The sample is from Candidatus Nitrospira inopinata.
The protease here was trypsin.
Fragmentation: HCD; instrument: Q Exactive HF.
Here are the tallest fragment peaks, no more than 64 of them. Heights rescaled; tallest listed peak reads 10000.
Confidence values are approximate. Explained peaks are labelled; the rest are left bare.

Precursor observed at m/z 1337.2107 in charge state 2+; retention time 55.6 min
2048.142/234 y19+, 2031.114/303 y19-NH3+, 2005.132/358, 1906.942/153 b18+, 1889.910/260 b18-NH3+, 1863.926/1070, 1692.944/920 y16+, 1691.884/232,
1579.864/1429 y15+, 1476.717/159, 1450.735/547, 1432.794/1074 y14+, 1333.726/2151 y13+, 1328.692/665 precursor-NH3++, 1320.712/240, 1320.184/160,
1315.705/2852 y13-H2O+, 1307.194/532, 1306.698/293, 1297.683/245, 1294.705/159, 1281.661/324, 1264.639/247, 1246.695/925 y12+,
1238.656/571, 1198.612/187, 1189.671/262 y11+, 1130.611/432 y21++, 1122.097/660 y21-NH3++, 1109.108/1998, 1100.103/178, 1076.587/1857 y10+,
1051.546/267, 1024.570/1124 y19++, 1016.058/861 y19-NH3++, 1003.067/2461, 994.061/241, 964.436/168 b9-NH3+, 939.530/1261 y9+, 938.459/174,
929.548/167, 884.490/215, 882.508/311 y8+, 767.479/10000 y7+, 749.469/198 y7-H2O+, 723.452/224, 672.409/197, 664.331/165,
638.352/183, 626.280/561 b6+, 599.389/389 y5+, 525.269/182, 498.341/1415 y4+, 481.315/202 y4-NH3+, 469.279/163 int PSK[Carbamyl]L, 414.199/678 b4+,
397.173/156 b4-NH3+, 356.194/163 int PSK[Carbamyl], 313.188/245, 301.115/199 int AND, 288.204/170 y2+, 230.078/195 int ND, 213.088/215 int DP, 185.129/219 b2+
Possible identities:
* LANDPDPSK[Carbamyl]LFVSGIHGDPATPLLR (very likely)
PTMs: carbamylation on K9; Monoisotopic mass: 2672.3922 Da; Mass error: +5.5 ppm; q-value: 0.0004; Neutral mass: 2672.407 Da; Stretches of unproven order: L1-A2, N3-D4, P5-D6, P7-K9, P19-A20, P22-L23, L24-R25